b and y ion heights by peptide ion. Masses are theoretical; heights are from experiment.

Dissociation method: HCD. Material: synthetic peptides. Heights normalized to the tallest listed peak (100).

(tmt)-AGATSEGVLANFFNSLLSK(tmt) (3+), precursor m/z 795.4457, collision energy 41
120.081 29 immonium F
301.207 7 b1
358.229 4 b2
376.276 47 y1
429.266 11 b3
463.308 63 y2
530.314 14 b4
576.392 54 y3
617.346 16 b5
689.476 18 y4
746.388 20 b6
776.508 15 y5
803.410 100 b7
890.551 18 y6
902.478 75 b8
1015.562 20 b9
1037.619 10 y7
1086.599 14 b10
1200.642 10 b11

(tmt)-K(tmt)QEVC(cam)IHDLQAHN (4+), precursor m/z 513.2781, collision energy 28
133.061 35 y1
270.120 17 y2
294.218 4 b1(2+)
341.157 7 y3
417.696 20 y7(2+)
422.768 11 b3(2+)
451.929 41 b7(3+)
469.215 4 y4
472.302 26 b4(2+)
490.271 89 b8(3+)
527.966 31 b9(3+)
552.318 57 b5(2+)
570.652 63 b10(3+)
582.299 19 y5
594.331 100 b11(3+)
608.860 59 b6(2+)
640.017 19 b12(3+)
697.326 31 y6
734.903 11 b8(2+)
834.385 9 y7
855.474 6 b10(2+)
890.993 9 b11(2+)

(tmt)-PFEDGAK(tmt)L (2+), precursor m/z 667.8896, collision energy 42
132.102 1 y1
327.223 3 b1
474.291 23 b2
489.360 31 y2
560.397 14 y3
602.342 9 b7(2+)
603.334 27 b3
617.418 100 y4
718.361 71 b4
732.445 28 y5
775.382 13 b5
846.419 14 b6
861.488 14 y6
1008.556 8 y7